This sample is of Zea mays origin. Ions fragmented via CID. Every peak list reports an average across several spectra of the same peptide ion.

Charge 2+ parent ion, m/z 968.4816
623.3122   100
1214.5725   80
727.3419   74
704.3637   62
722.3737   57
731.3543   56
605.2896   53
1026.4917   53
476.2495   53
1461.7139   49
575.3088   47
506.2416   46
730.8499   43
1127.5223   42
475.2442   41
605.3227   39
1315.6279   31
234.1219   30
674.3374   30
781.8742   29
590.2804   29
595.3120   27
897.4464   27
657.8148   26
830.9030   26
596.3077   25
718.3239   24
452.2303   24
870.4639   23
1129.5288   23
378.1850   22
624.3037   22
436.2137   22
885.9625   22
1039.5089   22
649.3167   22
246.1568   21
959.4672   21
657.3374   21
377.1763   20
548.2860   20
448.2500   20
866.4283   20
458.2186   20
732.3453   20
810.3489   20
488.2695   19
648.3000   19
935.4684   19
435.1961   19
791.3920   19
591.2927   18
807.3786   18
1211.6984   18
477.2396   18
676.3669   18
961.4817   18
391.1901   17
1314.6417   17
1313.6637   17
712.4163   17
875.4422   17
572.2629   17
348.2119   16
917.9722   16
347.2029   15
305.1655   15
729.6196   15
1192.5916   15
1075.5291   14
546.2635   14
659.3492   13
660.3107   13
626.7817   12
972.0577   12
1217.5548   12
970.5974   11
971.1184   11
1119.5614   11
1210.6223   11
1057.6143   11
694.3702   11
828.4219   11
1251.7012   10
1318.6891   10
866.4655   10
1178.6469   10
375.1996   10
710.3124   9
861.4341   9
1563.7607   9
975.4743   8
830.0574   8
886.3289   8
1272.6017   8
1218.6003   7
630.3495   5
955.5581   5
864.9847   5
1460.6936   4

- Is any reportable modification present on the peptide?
  No, nothing to report.

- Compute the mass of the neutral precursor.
  (m/z − 1.00728) × 2 = 1934.949 Da.

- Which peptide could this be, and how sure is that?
  GFAVTFVSTEAVHDQTAR
Match confidence: high, 99%

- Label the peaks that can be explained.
  246.16 is y2 | 347.20 is y3 | 375.20 is b4 | 448.25 is a5 | 458.22 is y4-NH3 | 475.24 is y4 | 476.25 is b5 | 572.26 is y5-H2O | 590.28 is y5 | 591.29 is y5 M+1 | 595.31 is a6 | 605.32 is b6-H2O | 623.31 is b6 | 648.30 is y12-H2O^2+ | 657.34 is y12^2+ | 704.36 is b7-H2O | 710.31 is y6-NH3 | 722.37 is b7 | 727.34 is y6 | 730.85 is y13^2+ | 731.35 is b14^2+ | 791.39 is b8-H2O | 830.90 is y15^2+ | 866.43 is y16^2+ | 897.45 is y8 | 959.47 is p-H2O^2+ | 1026.49 is y9 | 1039.51 is b10 | 1127.52 is y10 | 1214.57 is y11 | 1313.66 is y12 | 1460.69 is y13 | 1461.71 is b14

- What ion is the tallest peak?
  m/z 623.3122 is b6: the first 6 residues (GFAVTF), charge 1+.

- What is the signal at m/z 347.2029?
  That peak, m/z 347.2029, is y3: the last 3 residues (TAR), charge 1+.

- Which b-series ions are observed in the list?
  b4, b5, b6, b7, b10 and b14.

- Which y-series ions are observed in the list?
  y2, y3, y4, y5, y6, y8, y9, y10, y11, y12, y13, y15 and y16.